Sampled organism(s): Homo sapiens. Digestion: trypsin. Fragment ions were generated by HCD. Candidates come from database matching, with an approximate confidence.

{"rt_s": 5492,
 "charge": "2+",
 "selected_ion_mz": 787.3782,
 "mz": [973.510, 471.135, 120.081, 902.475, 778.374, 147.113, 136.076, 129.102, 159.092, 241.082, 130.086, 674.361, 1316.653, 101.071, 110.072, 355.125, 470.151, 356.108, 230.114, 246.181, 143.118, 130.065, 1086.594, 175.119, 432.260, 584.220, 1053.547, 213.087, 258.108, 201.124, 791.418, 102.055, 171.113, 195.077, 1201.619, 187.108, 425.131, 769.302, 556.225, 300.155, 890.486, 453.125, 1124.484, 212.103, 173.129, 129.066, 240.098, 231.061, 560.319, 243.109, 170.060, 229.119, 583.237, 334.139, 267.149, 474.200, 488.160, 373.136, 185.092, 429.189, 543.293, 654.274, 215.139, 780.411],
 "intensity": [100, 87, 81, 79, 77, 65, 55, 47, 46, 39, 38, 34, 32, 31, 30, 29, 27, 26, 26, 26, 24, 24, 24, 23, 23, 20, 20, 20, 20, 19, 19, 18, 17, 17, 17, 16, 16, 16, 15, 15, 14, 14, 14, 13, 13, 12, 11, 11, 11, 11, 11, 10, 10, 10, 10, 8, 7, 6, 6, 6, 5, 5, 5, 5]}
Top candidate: QEDDLAN(deam)INQWVK, probable, 95%
Chemical formula: C68H104N18O25 | Mass error: -0.1 ppm | Explained intensity: 69% | Species: Homo sapiens | Order not fixed by the main ion series: Q1-E2, N7-I8
Peaks accounted for:
101.071 → a1
102.055 → E immonium
129.102 → y1-18
130.086 → y1-17
147.113 → y1
159.092 → W immonium
201.124 → int(DL-28)
229.119 → int(DL)
230.114 → a2
231.061 → int(DD)
240.098 → b2-18
241.082 → b2-17
243.109 → int(NQ)
246.181 → y2
258.108 → b2
300.155 → int(DLA)
355.125 → b3-18
356.108 → b3-17
373.136 → b3
429.189 → int(NQW)
432.260 → y3
470.151 → b4-18
471.135 → b4-17
488.160 → b4
543.293 → y4-17
560.319 → y4
583.237 → b5-18
584.220 → b5-17
654.274 → b6-18
674.361 → y5
769.302 → b7-18
778.374 → precursor-18^2+
902.475 → y7
973.510 → y8
1086.594 → y9
1124.484 → b10-18
1201.619 → y10
1316.653 → y11